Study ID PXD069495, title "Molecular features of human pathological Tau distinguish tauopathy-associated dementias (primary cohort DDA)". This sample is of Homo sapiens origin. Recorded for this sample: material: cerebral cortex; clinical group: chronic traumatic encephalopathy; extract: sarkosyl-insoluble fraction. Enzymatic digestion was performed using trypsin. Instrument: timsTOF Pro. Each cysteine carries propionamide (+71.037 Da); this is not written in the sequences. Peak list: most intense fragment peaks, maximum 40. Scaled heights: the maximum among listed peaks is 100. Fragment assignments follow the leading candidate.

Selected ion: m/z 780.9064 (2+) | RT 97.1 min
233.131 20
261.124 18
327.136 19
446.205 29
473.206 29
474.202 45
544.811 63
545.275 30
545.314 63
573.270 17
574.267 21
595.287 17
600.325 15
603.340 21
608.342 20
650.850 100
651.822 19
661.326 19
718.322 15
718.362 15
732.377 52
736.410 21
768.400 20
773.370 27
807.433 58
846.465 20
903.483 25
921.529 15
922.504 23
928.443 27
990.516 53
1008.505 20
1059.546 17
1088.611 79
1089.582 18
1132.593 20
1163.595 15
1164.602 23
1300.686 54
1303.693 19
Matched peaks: y5 (608.342); y6 (736.410); y7 (807.433); y10 (1088.611); y10²⁺ (544.811); y12 (1300.686); y12²⁺ (650.850); y13²⁺ (732.377); b2 (261.124); b4 (473.206); y8-NH3 (903.483); a2 (233.131); y10²⁺+i (545.314)
Best match: PYPDPAIAQFSVQK
Reliability: 0.90
Mods: none
Theoretical neutral mass: 1559.7984 Da
Share of listed intensity explained: 50%
Bonds covered: 6 of 13
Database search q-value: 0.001
Protein's organism: Homo sapiens
Measured neutral mass: 1559.798 Da
Termini: one end was not made by the enzyme
Order taken from the database: P3-D4, P5-I7, F10-K14